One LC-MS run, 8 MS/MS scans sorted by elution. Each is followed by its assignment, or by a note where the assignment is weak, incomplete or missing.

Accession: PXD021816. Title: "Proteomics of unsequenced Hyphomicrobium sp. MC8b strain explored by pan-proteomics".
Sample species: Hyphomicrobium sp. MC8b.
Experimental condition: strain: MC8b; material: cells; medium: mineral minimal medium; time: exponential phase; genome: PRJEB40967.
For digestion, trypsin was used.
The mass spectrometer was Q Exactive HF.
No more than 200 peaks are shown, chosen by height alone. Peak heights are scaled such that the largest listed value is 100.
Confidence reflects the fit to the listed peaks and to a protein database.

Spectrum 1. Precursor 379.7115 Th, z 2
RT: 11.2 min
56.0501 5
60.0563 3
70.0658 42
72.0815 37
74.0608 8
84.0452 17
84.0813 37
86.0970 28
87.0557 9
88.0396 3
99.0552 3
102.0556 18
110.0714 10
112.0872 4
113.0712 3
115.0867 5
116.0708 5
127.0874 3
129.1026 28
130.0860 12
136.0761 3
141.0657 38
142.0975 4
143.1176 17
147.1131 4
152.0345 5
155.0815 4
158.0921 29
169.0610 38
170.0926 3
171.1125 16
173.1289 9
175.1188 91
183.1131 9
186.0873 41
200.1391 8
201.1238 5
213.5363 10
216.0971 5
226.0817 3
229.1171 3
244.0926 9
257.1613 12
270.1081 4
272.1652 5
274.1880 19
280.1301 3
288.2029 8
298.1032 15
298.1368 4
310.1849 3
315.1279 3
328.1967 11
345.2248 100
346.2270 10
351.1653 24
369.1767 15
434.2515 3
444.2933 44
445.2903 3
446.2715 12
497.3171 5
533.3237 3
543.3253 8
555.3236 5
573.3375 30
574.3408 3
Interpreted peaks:
72.08,V immonium
84.05,E-H2O immonium
87.06,N immonium
102.06,E immonium
112.09,R-NH3 immonium
143.12,internal VA-CO
158.09,a2
169.06,b2-NH3
171.11,internal VA
175.12,y1
186.09,b2
201.12,internal EV-CO
216.10,internal NE-CO
226.08,internal NE-H2O
229.12,internal EV
244.09,internal NE
257.16,y2-NH3
274.19,y2
298.10,b3-NH3
315.13,b3
328.20,y3-NH3
345.22,y3
346.23,y3 isotope
444.29,y4
555.32,y5-H2O
573.34,y5
574.34,y5 isotope
Match: ANEVAVR
Chance of being right: 80%

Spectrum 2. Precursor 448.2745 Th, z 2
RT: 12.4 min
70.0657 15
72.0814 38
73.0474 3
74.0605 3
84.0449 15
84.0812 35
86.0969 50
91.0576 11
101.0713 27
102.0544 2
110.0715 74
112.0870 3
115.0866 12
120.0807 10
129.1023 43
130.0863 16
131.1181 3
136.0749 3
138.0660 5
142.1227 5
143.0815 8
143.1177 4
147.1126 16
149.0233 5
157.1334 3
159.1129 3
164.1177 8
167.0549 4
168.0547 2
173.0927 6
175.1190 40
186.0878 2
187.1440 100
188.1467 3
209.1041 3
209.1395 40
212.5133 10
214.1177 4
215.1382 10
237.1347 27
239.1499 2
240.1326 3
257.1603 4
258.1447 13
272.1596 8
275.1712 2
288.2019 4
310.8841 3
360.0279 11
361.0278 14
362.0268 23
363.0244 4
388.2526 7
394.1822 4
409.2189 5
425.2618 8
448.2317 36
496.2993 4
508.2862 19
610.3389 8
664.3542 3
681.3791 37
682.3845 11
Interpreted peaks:
72.08,V immonium
74.06,T immonium
84.04,Q-NH3 immonium
84.08,K-NH3 immonium
86.10,L/I immonium
101.07,Q immonium
110.07,H immonium
129.10,y1-H2O
130.09,y1-NH3
147.11,y1
209.14,a2
237.13,b2
257.16,y2-H2O
258.14,y2-NH3
272.16,internal VTA
275.17,y2
388.25,y3
409.22,b4
508.29,b5
Match: HVTAVLQK
Chance of being right: 60%

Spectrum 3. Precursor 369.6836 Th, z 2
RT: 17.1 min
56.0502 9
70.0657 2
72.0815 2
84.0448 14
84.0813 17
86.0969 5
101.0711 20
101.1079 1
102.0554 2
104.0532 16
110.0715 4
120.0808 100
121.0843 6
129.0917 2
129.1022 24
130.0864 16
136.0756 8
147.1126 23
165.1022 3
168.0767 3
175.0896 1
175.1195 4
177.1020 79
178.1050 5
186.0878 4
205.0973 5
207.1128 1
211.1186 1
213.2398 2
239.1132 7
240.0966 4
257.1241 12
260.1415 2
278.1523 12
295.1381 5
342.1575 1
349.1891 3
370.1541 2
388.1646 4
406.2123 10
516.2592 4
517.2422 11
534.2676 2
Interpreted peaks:
84.04,Q-NH3 immonium
84.08,K-NH3 immonium
101.07,Q immonium
101.11,K immonium
104.05,M immonium
120.08,F immonium
121.08,F immonium isotope
129.10,y1-H2O
130.09,y1-NH3
147.11,y1
177.10,a2
178.11,a2 isotope
186.09,internal QG
205.10,b2
257.12,internal QGA
260.14,y2-H2O
278.15,y2
349.19,y3
388.16,internal QGAM
406.21,y4
517.24,y5-NH3
534.27,y5
Match: GFQGAMK
Chance of being right: 90%

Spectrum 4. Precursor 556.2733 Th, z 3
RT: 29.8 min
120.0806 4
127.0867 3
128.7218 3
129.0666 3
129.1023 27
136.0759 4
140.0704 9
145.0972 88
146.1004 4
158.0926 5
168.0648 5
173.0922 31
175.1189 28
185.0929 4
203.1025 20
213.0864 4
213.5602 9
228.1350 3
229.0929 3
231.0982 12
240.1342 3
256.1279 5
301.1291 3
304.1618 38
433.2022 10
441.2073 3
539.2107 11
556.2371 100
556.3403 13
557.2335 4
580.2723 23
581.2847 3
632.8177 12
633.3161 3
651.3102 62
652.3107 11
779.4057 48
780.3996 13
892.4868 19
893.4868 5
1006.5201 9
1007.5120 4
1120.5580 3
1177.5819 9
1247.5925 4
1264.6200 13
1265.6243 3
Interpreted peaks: none
Match: no peptide assigned

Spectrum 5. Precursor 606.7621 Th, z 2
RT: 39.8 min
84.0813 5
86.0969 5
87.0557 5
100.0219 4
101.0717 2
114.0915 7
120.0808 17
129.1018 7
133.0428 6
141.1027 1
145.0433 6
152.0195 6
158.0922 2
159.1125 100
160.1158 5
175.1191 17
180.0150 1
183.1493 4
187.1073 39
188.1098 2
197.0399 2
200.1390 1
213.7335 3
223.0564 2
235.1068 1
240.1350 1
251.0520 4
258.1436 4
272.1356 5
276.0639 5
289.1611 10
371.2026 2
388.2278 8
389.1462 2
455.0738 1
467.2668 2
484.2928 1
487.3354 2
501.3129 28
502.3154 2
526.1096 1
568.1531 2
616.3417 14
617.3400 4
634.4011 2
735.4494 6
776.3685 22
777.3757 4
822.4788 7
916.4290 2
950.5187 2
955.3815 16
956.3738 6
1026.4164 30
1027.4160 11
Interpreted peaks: none
Match: unassigned

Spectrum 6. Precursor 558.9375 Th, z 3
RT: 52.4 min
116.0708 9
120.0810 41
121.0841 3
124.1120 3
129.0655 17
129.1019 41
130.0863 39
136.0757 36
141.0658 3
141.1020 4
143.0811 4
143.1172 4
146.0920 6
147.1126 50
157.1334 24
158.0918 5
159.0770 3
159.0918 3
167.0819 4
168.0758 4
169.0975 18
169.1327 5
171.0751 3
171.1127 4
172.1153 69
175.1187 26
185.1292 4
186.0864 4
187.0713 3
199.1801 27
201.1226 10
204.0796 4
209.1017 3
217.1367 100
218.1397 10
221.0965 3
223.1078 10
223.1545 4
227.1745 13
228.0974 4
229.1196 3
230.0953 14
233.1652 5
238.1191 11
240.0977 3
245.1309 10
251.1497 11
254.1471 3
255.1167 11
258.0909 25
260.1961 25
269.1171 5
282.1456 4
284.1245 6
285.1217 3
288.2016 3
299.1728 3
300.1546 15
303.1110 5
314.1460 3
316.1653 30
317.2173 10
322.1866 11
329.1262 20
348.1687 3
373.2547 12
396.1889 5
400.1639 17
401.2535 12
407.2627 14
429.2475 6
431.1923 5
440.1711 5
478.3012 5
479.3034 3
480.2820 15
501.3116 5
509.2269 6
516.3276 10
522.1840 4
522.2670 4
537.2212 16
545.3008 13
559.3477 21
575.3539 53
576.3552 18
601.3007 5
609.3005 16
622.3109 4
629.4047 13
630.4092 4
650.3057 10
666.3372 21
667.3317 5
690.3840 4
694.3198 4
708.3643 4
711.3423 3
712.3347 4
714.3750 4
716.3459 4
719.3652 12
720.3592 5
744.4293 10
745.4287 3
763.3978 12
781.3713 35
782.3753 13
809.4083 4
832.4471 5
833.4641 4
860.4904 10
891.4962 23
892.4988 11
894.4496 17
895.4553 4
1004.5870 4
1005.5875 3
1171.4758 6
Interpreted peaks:
129.10,y1-H2O
130.09,y1-NH3
136.08,Y immonium
147.11,y1
217.14,a2
218.14,a2 isotope
245.13,b2
260.20,y2
303.11,internal C[Carbamidomethyl]AA
317.22,y3
322.19,internal AHL
329.13,internal PC[Carbamidomethyl]A
400.16,internal PC[Carbamidomethyl]AA
440.17,internal C[Carbamidomethyl]AAH
480.28,y4
537.22,internal PC[Carbamidomethyl]AAH
650.31,internal PC[Carbamidomethyl]AAHL
781.37,y7
782.38,y7 isotope
894.45,y8
895.46,y8 isotope
Match: MLPC[Carbamidomethyl]AAHLDGEYGIK
Chance of being right: 95%

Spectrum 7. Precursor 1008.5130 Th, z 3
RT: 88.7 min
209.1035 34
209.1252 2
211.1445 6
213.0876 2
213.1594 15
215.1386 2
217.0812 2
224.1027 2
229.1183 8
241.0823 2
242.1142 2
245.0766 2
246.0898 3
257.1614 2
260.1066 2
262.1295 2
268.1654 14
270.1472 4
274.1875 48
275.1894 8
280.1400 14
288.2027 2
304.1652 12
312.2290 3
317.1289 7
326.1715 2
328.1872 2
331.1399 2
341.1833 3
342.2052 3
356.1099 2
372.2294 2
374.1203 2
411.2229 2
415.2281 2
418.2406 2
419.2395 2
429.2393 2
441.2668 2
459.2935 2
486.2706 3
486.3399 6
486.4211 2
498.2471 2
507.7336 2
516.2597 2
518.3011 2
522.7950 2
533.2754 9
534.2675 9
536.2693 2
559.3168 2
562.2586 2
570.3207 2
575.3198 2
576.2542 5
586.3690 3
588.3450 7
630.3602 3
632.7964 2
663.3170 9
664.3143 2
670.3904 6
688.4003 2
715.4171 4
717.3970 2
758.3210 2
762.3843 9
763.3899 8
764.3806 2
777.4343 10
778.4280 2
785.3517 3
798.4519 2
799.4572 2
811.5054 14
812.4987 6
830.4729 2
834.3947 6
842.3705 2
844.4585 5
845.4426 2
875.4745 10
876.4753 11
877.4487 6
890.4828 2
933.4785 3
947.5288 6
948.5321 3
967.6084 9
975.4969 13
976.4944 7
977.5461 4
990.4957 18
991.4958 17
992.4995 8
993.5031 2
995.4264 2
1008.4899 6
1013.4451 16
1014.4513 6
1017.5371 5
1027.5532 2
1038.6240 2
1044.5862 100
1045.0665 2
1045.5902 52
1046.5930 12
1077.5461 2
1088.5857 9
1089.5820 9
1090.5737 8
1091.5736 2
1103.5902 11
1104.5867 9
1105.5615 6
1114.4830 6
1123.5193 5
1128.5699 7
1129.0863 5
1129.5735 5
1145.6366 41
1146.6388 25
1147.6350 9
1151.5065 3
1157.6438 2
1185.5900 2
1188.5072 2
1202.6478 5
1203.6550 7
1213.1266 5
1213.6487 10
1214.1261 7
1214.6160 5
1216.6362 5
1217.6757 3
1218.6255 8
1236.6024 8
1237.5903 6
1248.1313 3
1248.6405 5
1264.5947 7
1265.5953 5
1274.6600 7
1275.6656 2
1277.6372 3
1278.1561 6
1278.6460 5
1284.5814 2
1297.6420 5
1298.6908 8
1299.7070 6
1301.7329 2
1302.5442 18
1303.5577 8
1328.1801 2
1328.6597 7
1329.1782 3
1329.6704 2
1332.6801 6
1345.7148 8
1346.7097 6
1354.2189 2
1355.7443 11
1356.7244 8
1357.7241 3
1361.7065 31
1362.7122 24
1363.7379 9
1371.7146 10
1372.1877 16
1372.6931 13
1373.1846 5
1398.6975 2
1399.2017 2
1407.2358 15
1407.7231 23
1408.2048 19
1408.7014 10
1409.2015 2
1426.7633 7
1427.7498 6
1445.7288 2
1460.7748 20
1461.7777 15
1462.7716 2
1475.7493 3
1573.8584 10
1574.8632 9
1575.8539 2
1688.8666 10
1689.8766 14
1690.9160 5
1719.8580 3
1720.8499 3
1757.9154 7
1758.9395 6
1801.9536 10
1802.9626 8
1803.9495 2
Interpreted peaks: none
Match: unassigned
Seems to contain ions of: IVVFLNKC[Carbamidomethyl]DIVEDEELLDLVEMEVR (3+), giving b2 213.16, y2 274.19, b3 312.23, b4 459.29, y4 534.27, y5 663.32, y6 762.38, y8 990.50, b9 1089.58, b11 1301.73

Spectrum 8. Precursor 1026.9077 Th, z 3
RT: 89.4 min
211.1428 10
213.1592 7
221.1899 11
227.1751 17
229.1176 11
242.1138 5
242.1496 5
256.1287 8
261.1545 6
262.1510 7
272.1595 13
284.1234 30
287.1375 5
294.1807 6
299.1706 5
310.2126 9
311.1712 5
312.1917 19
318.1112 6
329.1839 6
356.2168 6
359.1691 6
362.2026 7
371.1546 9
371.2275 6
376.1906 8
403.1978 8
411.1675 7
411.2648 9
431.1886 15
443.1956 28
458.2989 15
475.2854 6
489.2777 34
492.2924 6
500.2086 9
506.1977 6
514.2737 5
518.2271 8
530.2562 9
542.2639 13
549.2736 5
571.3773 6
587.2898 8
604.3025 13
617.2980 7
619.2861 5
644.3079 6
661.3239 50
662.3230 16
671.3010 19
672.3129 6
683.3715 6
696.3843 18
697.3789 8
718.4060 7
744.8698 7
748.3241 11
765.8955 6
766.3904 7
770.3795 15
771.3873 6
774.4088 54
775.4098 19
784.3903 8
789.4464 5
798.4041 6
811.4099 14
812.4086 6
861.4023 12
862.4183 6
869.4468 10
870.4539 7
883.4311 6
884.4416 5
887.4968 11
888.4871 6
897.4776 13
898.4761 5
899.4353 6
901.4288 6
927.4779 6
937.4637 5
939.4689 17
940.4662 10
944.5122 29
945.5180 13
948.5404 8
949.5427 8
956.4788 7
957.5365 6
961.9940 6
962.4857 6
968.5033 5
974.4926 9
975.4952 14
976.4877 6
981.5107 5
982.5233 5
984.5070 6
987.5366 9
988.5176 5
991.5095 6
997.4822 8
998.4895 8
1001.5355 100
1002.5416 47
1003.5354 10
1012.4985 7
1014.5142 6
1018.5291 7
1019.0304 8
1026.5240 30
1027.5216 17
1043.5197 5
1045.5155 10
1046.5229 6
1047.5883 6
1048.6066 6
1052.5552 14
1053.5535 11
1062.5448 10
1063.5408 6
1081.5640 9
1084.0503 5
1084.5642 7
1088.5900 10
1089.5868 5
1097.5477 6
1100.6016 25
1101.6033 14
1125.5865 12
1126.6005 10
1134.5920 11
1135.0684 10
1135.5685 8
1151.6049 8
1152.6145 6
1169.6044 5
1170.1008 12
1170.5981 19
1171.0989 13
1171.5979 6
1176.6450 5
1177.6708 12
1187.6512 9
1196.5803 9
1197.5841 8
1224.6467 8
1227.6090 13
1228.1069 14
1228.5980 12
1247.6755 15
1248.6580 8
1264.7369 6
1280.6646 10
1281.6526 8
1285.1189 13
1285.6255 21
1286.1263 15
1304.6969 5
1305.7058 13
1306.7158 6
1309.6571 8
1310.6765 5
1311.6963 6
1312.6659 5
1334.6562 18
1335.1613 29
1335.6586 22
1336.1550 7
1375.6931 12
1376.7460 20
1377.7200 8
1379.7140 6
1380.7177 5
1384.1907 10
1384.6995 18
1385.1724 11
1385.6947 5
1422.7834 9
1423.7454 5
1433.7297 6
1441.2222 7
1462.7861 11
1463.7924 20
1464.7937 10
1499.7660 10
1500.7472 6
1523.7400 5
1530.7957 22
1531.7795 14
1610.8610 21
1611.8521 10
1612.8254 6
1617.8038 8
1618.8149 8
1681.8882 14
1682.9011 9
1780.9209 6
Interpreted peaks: none
Match: unidentified
Seems to contain ions of: QQHEIELIASENIVSQAVLDAAGSVLTNK (3+), giving y2 261.15, y3 362.20, y4 475.29, y7 718.41, y8 789.45, y11 1088.59